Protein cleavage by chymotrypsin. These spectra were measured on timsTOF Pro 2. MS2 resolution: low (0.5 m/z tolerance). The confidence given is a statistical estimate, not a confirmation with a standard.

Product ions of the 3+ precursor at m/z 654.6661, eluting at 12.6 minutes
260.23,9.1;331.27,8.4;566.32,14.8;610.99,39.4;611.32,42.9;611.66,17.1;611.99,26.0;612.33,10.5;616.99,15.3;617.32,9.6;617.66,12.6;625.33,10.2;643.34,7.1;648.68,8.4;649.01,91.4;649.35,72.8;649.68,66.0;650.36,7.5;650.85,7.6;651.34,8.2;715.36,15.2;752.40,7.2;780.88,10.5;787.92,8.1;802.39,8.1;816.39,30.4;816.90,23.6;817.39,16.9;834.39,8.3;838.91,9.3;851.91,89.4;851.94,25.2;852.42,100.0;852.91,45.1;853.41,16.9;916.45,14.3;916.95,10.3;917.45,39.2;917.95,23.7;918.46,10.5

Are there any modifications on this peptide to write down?
Negative.

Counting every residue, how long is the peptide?
The peptide has 17 residues.

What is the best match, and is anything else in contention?
KMEANKENREAQMAAKL [99%]

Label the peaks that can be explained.
260.23 -> y2 or b2; 331.27 -> y3; 566.32 -> y10++; 611.32 -> b16+++; 643.34 -> y6-H2O; 649.01 -> prec-H2O+++; 651.34 -> b11++; 715.36 -> b12++ or y7-NH3; 780.88 -> b13++; 816.39 -> b14++; 851.91 -> y15++ or b15++; 917.45 -> y16++

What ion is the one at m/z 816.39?
That peak, m/z 816.39, is b14++: the first 14 residues (KMEANKENREAQMA), charge 2+.

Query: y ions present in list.
y3, y10 and y16.